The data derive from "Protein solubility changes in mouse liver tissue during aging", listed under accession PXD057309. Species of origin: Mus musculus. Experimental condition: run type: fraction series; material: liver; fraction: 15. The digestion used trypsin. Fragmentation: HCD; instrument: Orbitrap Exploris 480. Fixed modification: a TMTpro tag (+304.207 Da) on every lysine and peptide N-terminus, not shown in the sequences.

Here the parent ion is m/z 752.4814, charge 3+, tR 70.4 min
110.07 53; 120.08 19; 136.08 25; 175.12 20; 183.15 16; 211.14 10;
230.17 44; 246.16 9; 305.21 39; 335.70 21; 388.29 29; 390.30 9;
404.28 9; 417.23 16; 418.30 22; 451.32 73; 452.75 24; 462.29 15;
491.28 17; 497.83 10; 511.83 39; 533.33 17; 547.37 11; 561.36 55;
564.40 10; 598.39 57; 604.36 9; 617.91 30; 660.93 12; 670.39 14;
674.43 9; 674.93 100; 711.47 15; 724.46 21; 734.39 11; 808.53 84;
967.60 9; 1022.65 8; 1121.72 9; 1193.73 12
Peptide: GEKVVINVPIFK 99%
Chemical formula: C88[13C]21H182N18[15N]6O25; Taxon: Mus musculus; Observed mass: 2254.422 Da
What each peak is: {"b7^2": 674.93, "y4": 808.53, "y1": 451.32, "y2": 598.39, "b5^2": 561.36, "cleaved tag": 305.21, "b4^2": 511.83, "b6^2": 617.91, "b8^2": 724.46, "imm. F": 120.08, "b2": 491.28, "int. PI-CO": 183.15, "b3^2": 462.29, "y3": 711.47, "int. PI": 211.14, "b5": 1121.72, "b4": 1022.65}